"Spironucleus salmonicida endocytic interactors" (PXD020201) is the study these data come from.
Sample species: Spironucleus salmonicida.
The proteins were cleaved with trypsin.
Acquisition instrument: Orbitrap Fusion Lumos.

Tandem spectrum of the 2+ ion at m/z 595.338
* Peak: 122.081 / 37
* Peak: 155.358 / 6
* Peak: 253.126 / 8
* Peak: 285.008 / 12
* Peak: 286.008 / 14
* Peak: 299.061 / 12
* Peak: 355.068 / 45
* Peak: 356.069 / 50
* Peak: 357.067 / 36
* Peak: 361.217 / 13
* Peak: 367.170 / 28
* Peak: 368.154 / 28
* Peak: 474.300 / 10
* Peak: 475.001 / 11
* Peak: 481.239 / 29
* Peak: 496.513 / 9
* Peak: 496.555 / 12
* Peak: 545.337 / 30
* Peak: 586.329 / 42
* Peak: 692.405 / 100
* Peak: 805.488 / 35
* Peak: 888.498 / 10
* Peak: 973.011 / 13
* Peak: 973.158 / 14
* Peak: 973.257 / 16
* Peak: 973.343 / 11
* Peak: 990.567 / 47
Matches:
  QAANIFAIVSR (confidence 99%)
Modified residues: none | Chemical formula: C53H88N16O15 | Matched intensity: 55% | Protein match: Intraflagellar transport protein 172 (SS50377_13884, V6LNU0) | Residues: 664-674 | Species: Spironucleus salmonicida | Measured neutral mass: 1188.661 Da | Order not shown by the fragments: Q1-A2, A3-N4, V9-R11
Fragment matches: 253.126 = b3-H2O, 361.217 = y3, 367.170 = b4-H2O, 368.154 = b4-NH3, 474.300 = y4, 481.239 = b5-NH3, 545.337 = y5, 586.329 = precursor-H2O++, 692.405 = y6, 805.488 = y7, 990.567 = y9